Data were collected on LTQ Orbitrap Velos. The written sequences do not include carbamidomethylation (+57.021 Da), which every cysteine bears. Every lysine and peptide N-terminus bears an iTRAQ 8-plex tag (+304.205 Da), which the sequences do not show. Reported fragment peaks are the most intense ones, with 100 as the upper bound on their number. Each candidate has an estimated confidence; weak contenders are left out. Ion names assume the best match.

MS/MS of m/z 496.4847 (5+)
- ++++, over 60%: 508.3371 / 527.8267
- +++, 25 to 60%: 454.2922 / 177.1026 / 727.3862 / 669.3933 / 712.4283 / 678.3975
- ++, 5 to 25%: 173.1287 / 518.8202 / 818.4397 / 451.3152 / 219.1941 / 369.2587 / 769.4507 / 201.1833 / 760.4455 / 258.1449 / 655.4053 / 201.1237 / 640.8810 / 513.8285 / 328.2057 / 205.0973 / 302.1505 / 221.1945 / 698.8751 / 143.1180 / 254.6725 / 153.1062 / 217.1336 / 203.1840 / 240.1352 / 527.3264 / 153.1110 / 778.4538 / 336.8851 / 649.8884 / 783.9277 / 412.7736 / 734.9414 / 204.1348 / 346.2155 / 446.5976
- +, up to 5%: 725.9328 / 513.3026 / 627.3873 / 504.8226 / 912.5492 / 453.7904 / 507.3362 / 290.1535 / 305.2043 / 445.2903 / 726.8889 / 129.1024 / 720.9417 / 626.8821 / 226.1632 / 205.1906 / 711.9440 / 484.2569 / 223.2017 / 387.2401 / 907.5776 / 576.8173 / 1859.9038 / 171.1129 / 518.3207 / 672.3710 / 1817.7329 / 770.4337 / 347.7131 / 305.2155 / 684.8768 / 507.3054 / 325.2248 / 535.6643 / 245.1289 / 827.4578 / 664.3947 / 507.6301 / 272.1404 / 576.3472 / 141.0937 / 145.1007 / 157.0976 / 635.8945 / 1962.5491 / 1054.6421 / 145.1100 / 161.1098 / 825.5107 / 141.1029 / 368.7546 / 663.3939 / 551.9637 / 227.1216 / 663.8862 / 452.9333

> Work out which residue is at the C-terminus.
K, lysine.

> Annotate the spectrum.
y1 +K at 451.3152, y1^2 at 226.1632, y2 +G at 508.3371, y2^2 at 254.6725, y3 +F at 655.4053, y3^2 at 328.2057, y4 +G at 712.4283, y5 +L at 825.5107, y6 +S at 912.5492, y10^2 at 663.8862, b1^2 +K at 369.2587, b2^2 +S at 412.7736, b4^2 +T[Phospho]F at 576.8173, b6^2 +PF at 698.8751, b7^2 +G at 727.3862, b8^2 +I at 783.9277, b3-98 at 907.5776, b3-98^2 at 454.2922, b4-98 at 1054.6421, b4-98^2 at 527.8267, b5-98^2 at 576.3472, b6-98^2 at 649.8884, b7-98^2 at 678.3975, b8-98^2 at 734.9414, b9-98^2 at 778.4538, b9-18^2 at 818.4397, int(GI-28) at 143.1180, int(GI) at 171.1129, int(IS-28) at 173.1287, int(FG-28) at 177.1026, int(IS) at 201.1237, int(FG) at 205.0973, int(FP-28) at 217.1336, int(GIS-18) at 240.1352, int(FP) at 245.1289, int(GIS) at 258.1449, int(PFG) at 302.1505, whole tag at 305.2155, y10^2 M+1 at 664.3947

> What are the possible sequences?
KST[Phospho]FPFGISLGFGK
Confidence: 0.85
Next best: KS[Phospho]TFPFGISLGFGK (prob. 0.10)
Same sequence; the site is what is uncertain.

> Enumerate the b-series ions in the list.
b1, b2, b4, b6, b7 and b8.

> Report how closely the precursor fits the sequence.
The deviation from the calculated m/z of 496.4843 is +0.8 ppm.

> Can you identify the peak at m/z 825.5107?
The ion at m/z 825.5107 is y5, corresponding to the last 5 residues (LGFGK), charge 1+.